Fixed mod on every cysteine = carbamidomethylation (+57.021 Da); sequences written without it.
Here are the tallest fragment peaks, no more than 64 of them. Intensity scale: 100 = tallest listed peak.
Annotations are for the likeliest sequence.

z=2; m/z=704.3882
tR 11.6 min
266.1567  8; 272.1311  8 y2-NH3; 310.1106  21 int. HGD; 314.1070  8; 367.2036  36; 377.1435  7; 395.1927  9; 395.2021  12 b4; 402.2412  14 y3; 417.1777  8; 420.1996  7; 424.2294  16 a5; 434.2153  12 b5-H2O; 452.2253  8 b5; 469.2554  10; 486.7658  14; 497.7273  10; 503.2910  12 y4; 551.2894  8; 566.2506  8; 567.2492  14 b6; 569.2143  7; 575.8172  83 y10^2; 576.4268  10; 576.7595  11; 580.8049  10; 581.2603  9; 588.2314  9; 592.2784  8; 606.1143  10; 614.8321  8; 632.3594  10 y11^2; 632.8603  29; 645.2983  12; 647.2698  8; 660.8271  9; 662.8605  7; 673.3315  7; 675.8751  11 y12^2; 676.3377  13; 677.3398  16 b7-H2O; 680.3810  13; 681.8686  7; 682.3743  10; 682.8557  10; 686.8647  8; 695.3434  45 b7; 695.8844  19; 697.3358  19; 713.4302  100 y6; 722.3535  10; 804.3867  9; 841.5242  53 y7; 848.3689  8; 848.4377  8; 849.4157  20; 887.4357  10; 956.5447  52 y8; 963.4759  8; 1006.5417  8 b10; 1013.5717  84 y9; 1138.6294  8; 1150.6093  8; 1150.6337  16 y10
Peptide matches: {"GSLHGDKPLTINR": "99%"}
Modified residues: none
Elemental formula: C60H102N20O19
Calculated monoisotopic mass: 1406.7630 Da
Precursor mass error: -0.8 ppm
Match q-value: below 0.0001
Protein match: Pro-interleukin-16 (Il16, O54824)
Protein positions: 1245-1257
Species: Mus musculus

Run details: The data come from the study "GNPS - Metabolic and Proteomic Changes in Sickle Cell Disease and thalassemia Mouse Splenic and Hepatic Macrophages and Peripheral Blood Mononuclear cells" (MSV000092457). Taxonomy: Mus musculus. Macrophages isolated from spleen and liver, plus peripheral blood mononuclear cells, from mice; metabolomic and proteomic LC-MS on a timsTOF Pro 2. Sample conditions: material: spleen macrophages; health: beta-thalassemia; genotype: Hbbth3/+ (heterozygous beta1/beta2 globin deletion). Peptides were produced with trypsin as the protease. MS instrument: timsTOF Pro 2.